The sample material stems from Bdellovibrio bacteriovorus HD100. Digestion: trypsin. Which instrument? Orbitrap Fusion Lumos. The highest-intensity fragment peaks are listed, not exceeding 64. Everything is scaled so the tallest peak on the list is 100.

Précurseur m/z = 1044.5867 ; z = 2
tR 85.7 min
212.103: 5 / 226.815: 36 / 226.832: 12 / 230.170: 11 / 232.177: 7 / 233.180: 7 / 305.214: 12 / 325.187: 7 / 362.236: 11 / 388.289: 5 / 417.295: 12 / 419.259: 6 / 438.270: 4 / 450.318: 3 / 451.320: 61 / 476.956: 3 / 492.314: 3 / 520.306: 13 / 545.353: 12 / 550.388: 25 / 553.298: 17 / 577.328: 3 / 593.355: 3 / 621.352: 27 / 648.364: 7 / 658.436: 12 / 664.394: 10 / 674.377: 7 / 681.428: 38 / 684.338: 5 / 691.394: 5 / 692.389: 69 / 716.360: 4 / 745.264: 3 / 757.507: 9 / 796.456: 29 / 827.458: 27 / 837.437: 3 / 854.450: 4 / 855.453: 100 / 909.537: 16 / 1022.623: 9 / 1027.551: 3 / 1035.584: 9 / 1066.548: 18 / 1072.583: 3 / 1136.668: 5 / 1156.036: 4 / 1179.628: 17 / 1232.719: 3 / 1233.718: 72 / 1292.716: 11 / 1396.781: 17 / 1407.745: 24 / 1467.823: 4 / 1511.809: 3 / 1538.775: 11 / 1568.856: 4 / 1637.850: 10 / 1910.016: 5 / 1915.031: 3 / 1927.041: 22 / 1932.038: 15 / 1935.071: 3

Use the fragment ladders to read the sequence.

A precursor at m/z 1044.5867 with charge 2+ means a neutral mass of 2087.159 Da.

From a start of water plus a proton (19.018), the y ions read from the C-terminal end:
y1 451.320: +432.302 = K(+304.21)
y2 550.388: +99.068 = V
y3 681.428: +131.040 = M
y4 796.456: +115.028 = D
y5 909.537: +113.081 = L/I
y6 1022.623: +113.086 = L/I
y7 1136.668: +114.045 = N
y8 1233.718: +97.050 = P
y9 1396.781: +163.063 = Y
y10 1467.823: +71.042 = A
y11 1568.856: +101.033 = T
Beyond the last y ion, up to the whole peptide (MH+): 519.31 = a gap (could be N + T, or Q + S, after taking off the terminal +304.21, in either order)

b series, read from the N-terminus, starting from a proton (1.007):
b1 362.236: +361.229 = G with the terminal +304.21
b2 419.259: +57.023 = G
b3 520.306: +101.047 = T
b4 621.352: +101.046 = T
b5 692.389: +71.037 = A
b6 855.453: +163.064 = Y
b8 1066.548: +211.095 = a gap (could be N + P, in either order)
b9 1179.628: +113.080 = L/I
b10 1292.716: +113.088 = L/I
b11 1407.745: +115.029 = D
b12 1538.775: +131.030 = M
b13 1637.850: +99.075 = V
Taking water and the last b ion from MH+ leaves 432.31 = K(+304.21)

Matched to [TMTpro]-GGTTAYPNLLDMVK[TMTpro], 2087.158 Da calc. The steps do not tell L from I, so the letters chosen there are not shown by the ladders.

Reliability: 99%
Matched peaks:
212.10: internal-PN
305.21: intact tag
325.19: internal-PNL
362.24: b1
419.26: b2
438.27: internal-PNLL
451.32: y1
492.31: a3
520.31: b3
550.39: y2
553.30: internal-PNLLD
593.36: a4
621.35: b4
664.39: a5
674.38: b5-18
681.43: y3
684.34: internal-PNLLDM
692.39: b5
796.46: y4
827.46: a6
837.44: b6-18
855.45: b6
909.54: y5
1022.62: y6
1035.58: precursor-18^2
1066.55: b8
1136.67: y7
1179.63: b9
1233.72: y8
1292.72: b10
1396.78: y9
1407.75: b11
1467.82: y10
1538.78: b12
1568.86: y11
1637.85: b13